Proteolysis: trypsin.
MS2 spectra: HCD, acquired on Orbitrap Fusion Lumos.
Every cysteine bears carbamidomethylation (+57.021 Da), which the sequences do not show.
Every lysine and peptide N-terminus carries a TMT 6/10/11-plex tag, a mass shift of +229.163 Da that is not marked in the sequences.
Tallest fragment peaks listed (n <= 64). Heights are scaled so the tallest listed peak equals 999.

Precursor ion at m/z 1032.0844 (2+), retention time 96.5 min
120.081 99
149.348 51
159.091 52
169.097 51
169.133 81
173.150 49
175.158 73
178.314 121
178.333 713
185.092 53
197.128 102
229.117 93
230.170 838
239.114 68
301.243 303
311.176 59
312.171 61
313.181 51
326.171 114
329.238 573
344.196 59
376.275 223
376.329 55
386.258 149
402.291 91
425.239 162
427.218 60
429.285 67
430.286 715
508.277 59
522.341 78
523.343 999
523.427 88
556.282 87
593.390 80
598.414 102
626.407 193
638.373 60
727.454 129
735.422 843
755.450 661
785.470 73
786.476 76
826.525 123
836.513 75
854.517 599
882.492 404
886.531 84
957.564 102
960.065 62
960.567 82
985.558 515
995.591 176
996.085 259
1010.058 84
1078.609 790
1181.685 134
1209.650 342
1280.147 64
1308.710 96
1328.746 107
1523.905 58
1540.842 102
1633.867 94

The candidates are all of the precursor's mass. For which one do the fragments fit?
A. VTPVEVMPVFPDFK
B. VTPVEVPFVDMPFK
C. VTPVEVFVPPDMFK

Candidate A.

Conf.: almost certain, 99%
Fragment matches: y1 = 376.275; y2 = 523.343; y3 = 638.373; y4 = 735.422; y5 = 882.492; y7 = 1078.609; y8 = 1209.650; y9 = 1308.710; b1 = 329.238; b2 = 430.286; b4 = 626.407; b5 = 755.450; b6 = 854.517; b7 = 985.558; b9 = 1181.685; b10 = 1328.746; b6-18 = 836.513; a1 = 301.243; a2 = 402.291; a4 = 598.414; a5 = 727.454; a6 = 826.525; a7 = 957.564; internal-PV-28 = 169.133; internal-PV = 197.128; internal-VE = 229.117; internal-PVE = 326.171; internal-PVF = 344.196; internal-PVEV = 425.239; internal-TPVE = 427.218; internal-PVEVM = 556.282; imm(F) = 120.081; cleaved tag = 230.170